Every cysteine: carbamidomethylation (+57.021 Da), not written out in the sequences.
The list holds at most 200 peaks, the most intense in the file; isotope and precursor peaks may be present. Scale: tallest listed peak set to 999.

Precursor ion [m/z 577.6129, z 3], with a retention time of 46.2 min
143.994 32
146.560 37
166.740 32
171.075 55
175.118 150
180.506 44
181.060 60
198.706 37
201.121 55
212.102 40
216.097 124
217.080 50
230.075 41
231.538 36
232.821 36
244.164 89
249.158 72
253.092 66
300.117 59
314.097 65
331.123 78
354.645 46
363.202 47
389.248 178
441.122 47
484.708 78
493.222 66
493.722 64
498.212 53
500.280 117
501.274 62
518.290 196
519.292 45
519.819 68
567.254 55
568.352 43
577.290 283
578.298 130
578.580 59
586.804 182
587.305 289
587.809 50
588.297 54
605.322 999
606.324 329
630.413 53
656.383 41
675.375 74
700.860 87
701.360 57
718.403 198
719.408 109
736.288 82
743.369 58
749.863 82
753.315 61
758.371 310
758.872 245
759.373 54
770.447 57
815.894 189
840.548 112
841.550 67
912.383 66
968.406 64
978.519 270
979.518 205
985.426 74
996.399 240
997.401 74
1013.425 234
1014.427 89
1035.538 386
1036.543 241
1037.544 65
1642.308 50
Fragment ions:
- 605.322: y5
- 1035.538: y9
- 606.324: y5+i
- 758.371: y13(2+)
- 587.305: y5-H2O
- 978.519: y8
- 758.872: y13(2+)+i
- 1036.543: y9+i
- 996.399: b9-NH3
- 1013.425: b9
- 979.518: y8+i
- 718.403: y6
- 518.290: y4
- 586.804: y10(2+)
- 389.248: y3
- 175.118: y1
- 216.097: b2
- 500.280: y4-H2O
- 719.408: y6+i
- 1014.427: b9+i
- 700.860: y12(2+)
- 749.863: y13-NH3(2+)
- 736.288: b7-NH3
- 331.123: b3
- 997.401: b9-NH3+i
- 985.426: a9
- 253.092: DH internal
- 1037.544: y9+2i
- 314.097: b3-NH3
- 753.315: b7
- 701.360: y12(2+)+i
- 201.121: IS internal
- 588.297: y5-NH3
- 759.373: y13(2+)+2i
- 498.212: b9-H2O(2+)
- 217.080: SE internal
- 519.292: y4+i
- 230.075: ND internal
Match: TNDLDHGPYISETLR, secure
Precursor mass error: -5.9 ppm
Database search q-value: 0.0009
Cleavage: one end was not made by the enzyme

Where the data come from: Proteins were digested with trypsin. MS instrument: Orbitrap Fusion Lumos | fragmentation: HCD.